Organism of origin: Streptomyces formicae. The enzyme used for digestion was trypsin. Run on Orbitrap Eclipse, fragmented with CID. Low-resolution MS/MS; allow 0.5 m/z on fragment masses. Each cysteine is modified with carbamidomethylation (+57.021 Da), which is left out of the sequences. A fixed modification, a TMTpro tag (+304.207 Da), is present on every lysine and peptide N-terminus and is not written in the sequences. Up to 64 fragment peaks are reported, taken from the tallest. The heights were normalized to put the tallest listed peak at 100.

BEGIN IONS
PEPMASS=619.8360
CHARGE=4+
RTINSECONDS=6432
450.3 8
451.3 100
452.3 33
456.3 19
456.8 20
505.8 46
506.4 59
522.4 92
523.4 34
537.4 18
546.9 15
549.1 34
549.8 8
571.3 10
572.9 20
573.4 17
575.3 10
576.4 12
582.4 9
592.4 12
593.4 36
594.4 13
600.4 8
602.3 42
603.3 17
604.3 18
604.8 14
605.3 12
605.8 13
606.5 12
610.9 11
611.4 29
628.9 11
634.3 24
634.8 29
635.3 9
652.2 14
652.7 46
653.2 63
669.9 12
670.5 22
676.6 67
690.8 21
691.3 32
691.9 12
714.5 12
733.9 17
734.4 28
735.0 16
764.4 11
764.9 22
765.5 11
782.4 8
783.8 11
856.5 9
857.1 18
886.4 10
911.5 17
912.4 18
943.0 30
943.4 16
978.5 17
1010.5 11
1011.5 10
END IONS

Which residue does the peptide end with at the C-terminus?
The residue is lysine (K).

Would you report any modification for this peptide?
No, nothing to report.

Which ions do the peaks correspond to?
* 451.3 = y1
* 452.3 = y1 iso1
* 522.4 = y2
* 523.4 = y2 iso1
* 549.1 = y7^2
* 582.4 = b3
* 593.4 = y3
* 594.4 = y3 iso1
* 634.3 = b9^2
* 653.2 = b4
* 669.9 = y9^2
* 691.3 = b10^2
* 733.9 = y10^2
* 764.4 = b11^2 or b5-18
* 782.4 = b5
* 783.8 = y11^2
* 911.5 = b6
* 912.4 = y13^2
* 1010.5 = b7

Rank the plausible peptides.
GGYAEEVQELFDQLAAK
Confidence: 98%